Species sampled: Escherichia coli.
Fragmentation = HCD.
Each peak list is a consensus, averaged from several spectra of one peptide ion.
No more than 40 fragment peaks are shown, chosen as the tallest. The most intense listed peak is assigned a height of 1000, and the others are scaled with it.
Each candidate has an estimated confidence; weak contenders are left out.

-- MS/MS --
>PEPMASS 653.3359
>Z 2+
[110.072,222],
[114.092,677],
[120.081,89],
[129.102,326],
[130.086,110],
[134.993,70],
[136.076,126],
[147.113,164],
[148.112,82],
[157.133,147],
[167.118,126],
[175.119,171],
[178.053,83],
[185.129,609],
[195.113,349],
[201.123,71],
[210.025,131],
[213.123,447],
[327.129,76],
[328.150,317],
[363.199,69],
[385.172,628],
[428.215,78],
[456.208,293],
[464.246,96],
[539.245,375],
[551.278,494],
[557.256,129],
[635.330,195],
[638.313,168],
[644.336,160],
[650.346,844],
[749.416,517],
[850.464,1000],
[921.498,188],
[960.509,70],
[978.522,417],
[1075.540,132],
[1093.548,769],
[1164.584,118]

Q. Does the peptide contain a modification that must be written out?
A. Yes, list acetylation on the N-terminus.

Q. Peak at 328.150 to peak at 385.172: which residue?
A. The gap is 57.022, which matches glycine (G), residue mass 57.021.

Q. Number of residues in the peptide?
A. Its length is 13 residues.

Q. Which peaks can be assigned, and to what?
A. y1+ +R = 175.119 | y3+ +ST = 363.199 | y4+ +T = 464.246 | y5+ +S = 551.278 | y6+ +V = 650.346 | y7+ +V = 749.416 | y8+ +T = 850.464 | y9+ +A = 921.498 | y10+ +G = 978.522 | y11+ +D = 1093.548 | y12+ +A = 1164.584 | b2+ +(ac)-VA = 213.123 | b3+ +D = 328.150 | b4+ +G = 385.172 | b5+ +A = 456.208 | b6+ +T = 557.256 | y10-H2O+ = 960.509 | y11-H2O+ = 1075.540 | b2-H2O+ = 195.113 | b6-H2O+ = 539.245 | b7-H2O+ = 638.313 | a1+ = 114.092 | a2+ = 185.129 | a5+ = 428.215 | precursor-H2O++ = 644.336 | int TV = 201.123

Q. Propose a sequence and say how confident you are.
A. (ac)-VADGATVVSTSTR
Confidence: confident

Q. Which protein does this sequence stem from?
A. Aconitate hydratase B (acnB, P36683), residues 779 to 791.

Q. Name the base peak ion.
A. m/z: 850.464 | Ion: y8+ | Description: the last 8 residues (TVVSTSTR), charge 1+

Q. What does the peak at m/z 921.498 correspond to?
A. m/z 921.498 is due to y9+, that is, the last 9 residues (ATVVSTSTR), charge 1+.

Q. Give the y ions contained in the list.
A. y1, y3, y4, y5, y6, y7, y8, y9, y10, y11 and y12.